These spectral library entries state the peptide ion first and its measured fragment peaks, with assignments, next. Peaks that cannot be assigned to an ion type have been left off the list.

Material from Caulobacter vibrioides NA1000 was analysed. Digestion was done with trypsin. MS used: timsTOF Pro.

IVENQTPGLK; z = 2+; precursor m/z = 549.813
213.16 3 (b2)
229.12 5 (int(VE))
396.26 3 (y4-H2O)
414.28 11 (y4)
515.32 26 (y5)
541.30 6 (parent-NH3++)
584.31 6 (b5)
643.38 7 (y6)
757.42 27 (y7)
869.44 8 (y8-NH3)
886.46 100 (y8)
985.54 19 (y9)
Estimated confidence: 0.99

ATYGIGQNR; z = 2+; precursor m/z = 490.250
272.14 6 (y2-NH3)
318.15 5 (b3-H2O)
393.18 6 (b4)
417.22 9 (y3)
445.73 4 (y8-H2O++)
474.24 65 (y4)
587.33 17 (y5)
644.35 100 (y6)
790.37 4 (y7-NH3)
807.41 39 (y7)
Estimated confidence: 0.99

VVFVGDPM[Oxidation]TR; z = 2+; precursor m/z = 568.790
346.21 18 (b3)
520.25 77 (y4)
559.78 10 (parent-H2O++)
599.31 9 (b6-H2O)
635.29 7 (y5)
692.30 100 (y6)
727.37 33 (y7-CH4SO)
791.37 52 (y7)
874.44 48 (y8-CH4SO)
938.43 44 (y8)
Estimated confidence: 0.99